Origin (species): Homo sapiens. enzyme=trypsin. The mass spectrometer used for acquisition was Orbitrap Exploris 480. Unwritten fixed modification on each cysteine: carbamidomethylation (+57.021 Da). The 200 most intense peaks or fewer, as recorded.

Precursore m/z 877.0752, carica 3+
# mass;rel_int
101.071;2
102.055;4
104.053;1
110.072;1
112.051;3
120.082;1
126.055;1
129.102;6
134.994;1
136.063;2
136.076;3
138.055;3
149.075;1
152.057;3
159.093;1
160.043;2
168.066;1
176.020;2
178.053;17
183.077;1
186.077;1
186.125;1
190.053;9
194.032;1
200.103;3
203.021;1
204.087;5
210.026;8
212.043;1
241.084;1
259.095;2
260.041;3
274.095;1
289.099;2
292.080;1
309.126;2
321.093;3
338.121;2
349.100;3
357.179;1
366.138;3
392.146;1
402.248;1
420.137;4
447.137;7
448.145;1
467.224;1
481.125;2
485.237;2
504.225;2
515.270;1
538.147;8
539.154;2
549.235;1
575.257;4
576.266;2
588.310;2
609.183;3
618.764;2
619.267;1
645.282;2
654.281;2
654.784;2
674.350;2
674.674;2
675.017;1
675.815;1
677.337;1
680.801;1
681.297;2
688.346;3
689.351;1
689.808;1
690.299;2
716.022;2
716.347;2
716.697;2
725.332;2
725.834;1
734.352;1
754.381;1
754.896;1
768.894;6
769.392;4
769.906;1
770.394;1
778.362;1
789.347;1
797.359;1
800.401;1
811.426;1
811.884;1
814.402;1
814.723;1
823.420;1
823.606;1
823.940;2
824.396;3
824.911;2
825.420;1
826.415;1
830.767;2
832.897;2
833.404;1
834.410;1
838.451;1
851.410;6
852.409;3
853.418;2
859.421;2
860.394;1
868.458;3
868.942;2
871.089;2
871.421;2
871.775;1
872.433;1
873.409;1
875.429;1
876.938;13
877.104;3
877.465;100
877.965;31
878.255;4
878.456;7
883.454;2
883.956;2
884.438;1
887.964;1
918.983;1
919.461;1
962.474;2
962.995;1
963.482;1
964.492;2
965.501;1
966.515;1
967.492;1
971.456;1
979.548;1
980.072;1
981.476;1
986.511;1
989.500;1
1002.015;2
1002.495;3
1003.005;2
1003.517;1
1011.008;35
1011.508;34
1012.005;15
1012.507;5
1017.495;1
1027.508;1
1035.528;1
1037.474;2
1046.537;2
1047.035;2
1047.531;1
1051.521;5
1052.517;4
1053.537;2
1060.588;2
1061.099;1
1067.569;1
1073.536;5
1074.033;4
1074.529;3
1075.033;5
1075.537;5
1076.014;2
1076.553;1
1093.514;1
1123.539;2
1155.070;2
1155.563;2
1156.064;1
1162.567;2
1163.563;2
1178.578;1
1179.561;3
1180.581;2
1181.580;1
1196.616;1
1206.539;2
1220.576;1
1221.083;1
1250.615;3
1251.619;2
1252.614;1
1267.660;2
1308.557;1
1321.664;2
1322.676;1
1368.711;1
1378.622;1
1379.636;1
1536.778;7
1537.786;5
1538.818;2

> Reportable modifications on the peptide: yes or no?
Yes, this peptide has acetylation on the N-terminus and oxidation on M1.

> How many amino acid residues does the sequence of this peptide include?
The peptide is 24 residues long.

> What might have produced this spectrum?
(ac)-M(ox)MCGAPSATQPATAETQHIADQVR
Match confidence: 95%

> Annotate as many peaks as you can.
101.071 → imm. Q
102.055 → imm. E
104.053 → imm. M
110.072 → imm. H
190.053 → b1
289.099 → int. CGA
321.093 → b2
349.100 → int. MCG
357.179 → int. PSAT
402.248 → y3
420.137 → int. MCGA
481.125 → b3
485.237 → int. PSATQ
538.147 → b4
539.154 → b4 iso1
588.310 → y5
609.183 → b5
768.894 → y14++
769.392 → y14++ iso1
824.396 → y15-NH3++
838.451 → y7
883.454 → y16++
883.956 → y16++ iso1
918.983 → y17++
962.474 → y18++
1002.015 → y19-H2O++
1002.495 → y19-NH3++
1003.005 → y19-NH3++ iso1
1011.008 → y19++
1011.508 → y19++ iso1
1012.005 → y19++ iso2
1012.507 → y19++ iso3
1046.537 → y20++
1047.035 → y20++ iso1
1047.531 → y20++ iso2
1067.569 → y9
1075.033 → y21++
1075.537 → y21++ iso1
1155.070 → y22++
1155.563 → y22++ iso1
1156.064 → y22++ iso2
1178.578 → y10-H2O
1179.561 → y10-NH3
1196.616 → y10
1220.576 → y23++
1221.083 → y23++ iso1
1250.615 → y11-NH3
1251.619 → y11-NH3 iso1
1252.614 → y11-NH3 iso2
1267.660 → y11
1368.711 → y12
1536.778 → y14
1537.786 → y14 iso1

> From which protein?
Cystatin-B (CSTB, P04080), residues 1 to 24.

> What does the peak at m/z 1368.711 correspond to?
At m/z 1368.711 the ion is y12, which denotes the last 12 residues (TAETQHIADQVR), charge 1+.

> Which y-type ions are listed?
y3, y5, y7, y9, y10, y11, y12, y14, y16, y17, y18, y19, y20, y21, y22 and y23.